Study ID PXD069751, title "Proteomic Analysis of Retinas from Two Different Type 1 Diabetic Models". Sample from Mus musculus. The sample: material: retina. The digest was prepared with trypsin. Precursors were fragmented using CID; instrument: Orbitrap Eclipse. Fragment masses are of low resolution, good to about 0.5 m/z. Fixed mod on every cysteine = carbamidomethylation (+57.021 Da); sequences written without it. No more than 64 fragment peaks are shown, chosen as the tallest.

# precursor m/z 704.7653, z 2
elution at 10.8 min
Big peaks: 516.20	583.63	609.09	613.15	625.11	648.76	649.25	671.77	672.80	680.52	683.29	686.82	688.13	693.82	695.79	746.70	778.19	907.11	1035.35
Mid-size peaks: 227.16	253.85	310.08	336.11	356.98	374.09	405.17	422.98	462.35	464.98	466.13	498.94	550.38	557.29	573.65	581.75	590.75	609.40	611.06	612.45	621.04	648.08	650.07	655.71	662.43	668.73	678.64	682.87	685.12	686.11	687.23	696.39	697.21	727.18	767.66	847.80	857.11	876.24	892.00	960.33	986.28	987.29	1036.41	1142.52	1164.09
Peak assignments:
b3: 374.09
y3: 405.17
b5-H2O: 613.15
y5: 649.25
y5 M+1: 650.07
prec-H2O²⁺: 695.79
y6: 778.19
b7-H2O: 857.11
y7: 907.11
b8-H2O: 986.28
b8-NH3: 987.29
y8: 1035.35
y8 M+1: 1036.41
Suggested sequence: EDEQEEDEEEK
Confidence: high
Mods: none | Calculated monoisotopic mass: 1407.5161 Da | Mass error: -0.1 ppm | Measured neutral mass: 1407.516 Da